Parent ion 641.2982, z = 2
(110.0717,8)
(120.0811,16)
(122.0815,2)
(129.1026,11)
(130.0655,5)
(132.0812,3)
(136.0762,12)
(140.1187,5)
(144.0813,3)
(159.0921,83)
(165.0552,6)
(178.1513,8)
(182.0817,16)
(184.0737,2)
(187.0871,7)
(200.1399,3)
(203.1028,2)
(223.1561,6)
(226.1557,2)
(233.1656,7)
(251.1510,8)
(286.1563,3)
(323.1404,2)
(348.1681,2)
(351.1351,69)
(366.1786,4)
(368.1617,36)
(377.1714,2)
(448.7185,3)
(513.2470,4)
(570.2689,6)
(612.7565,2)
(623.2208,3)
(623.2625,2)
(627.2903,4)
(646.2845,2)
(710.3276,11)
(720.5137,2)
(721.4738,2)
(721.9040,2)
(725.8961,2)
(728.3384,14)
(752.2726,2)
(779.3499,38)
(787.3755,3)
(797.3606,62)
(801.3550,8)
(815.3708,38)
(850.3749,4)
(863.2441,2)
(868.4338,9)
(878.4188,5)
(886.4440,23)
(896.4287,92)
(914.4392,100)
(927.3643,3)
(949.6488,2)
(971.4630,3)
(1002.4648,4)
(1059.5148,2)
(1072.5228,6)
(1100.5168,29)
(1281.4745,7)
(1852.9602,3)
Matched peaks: 182.0817 = y1, 368.1617 = y2, 251.1510 = b2, 366.1786 = b3, 513.2470 = b4, 570.2689 = b5, 627.2903 = b6, 728.3384 = b7, 815.3708 = b8, 914.4392 = b9, 1100.5168 = b10, 348.1681 = b3-H2O, 710.3276 = b7-H2O, 797.3606 = b8-H2O, 896.4287 = b9-H2O, 448.7185 = b9-H2O++, 223.1561 = a2, 787.3755 = a8, 886.4440 = a9, 1072.5228 = a10, 286.1563 = internal VW, 110.0717 = H immonium, 120.0811 = F immonium, 136.0762 = Y immonium, 159.0921 = W immonium
Proposed sequence: HIDFGGTSVWY
Probability: 0.99
PTMs: none; Molecular formula: C61H80N14O17; Calculated monoisotopic mass: 1280.5826 Da; Precursor error: -0.6 ppm; Share of listed intensity explained: 70%; Bonds covered: 9 of 10; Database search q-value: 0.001; Order not shown by the fragments: H1-I2

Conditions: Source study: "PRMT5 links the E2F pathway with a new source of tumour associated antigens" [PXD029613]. Sample source (organism): Homo sapiens. Recorded for this sample: strain: HCT116; material: colon cancer cells. Undigested sample; no protease applied. Measurements were performed with Orbitrap Fusion Lumos as the instrument.